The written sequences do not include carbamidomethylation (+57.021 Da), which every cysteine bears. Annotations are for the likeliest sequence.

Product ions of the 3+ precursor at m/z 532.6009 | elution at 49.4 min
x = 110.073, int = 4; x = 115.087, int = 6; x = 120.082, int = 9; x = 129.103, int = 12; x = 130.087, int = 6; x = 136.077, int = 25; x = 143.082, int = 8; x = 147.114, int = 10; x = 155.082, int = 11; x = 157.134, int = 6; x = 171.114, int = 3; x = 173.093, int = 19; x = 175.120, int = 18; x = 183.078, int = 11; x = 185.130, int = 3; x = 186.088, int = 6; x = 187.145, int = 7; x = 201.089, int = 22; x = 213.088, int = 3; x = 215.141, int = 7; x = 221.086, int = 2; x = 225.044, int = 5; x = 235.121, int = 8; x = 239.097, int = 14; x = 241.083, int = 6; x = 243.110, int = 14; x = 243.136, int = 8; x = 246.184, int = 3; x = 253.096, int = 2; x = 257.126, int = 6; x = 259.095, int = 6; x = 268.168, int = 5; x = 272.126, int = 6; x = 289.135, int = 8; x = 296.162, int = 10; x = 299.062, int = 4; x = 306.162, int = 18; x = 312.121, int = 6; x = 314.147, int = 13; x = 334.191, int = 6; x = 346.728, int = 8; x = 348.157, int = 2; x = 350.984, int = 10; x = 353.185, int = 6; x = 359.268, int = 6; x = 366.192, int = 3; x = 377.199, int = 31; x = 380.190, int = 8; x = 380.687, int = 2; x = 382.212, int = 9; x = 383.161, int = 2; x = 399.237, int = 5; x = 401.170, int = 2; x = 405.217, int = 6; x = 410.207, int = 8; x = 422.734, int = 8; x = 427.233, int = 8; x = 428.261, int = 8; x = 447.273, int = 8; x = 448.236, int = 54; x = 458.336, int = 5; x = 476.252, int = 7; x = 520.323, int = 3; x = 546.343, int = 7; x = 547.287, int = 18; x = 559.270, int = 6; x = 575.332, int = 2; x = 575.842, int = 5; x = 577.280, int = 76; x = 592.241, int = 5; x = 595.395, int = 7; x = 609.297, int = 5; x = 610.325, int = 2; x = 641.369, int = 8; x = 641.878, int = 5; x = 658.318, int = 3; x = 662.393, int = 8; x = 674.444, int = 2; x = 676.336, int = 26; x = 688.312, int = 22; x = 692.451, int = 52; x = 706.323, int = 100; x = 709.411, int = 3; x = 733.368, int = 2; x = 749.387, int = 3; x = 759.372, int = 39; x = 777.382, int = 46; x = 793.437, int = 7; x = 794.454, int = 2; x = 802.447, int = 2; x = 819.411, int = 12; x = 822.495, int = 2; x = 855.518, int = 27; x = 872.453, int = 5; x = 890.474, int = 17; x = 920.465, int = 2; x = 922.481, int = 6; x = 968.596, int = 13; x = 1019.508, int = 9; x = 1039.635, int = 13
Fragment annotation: 175.120 (y1) | 306.162 (y2) | 377.199 (y3) | 448.236 (y4) | 577.280 (y5) | 706.323 (y6) | 819.411 (y7) | 410.207 (y7++) | 920.465 (y8) | 405.217 (b3) | 476.252 (b4) | 547.287 (b5) | 676.336 (b6) | 777.382 (b7) | 890.474 (b8) | 1019.508 (b9) | 289.135 (y2-NH3) | 559.270 (y5-H2O) | 688.312 (y6-H2O) | 658.318 (b6-H2O) | 759.372 (b7-H2O) | 380.190 (b7-H2O++) | 380.687 (b7-NH3++) | 872.453 (b8-H2O) | 749.387 (a7) | 115.087 (internal-AA-CO) | 143.082 (internal-AA) | 173.093 (internal-EA-CO) | 183.078 (internal-EA-H2O) | 187.145 (internal-TL-CO) | 201.089 (internal-EA) | 215.141 (internal-TL) | 241.083 (internal-EE-H2O) | 243.136 (internal-LE) | 259.095 (internal-EE) | 272.126 (internal-EAA) | 348.157 (internal-FEA) | 401.170 (internal-EAAE) | 120.082 (F immonium)
Match: KFEAAETLEEAAMR
Probability: 99%
Cleavages seen: 11 of 13 | Protein match: Kinesin light chain 1 (KLC1, Q07866) | Species: Homo sapiens | Measured neutral mass: 1594.781 Da

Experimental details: The origin of the sample is Homo sapiens. The data were collected using HCD fragmentation.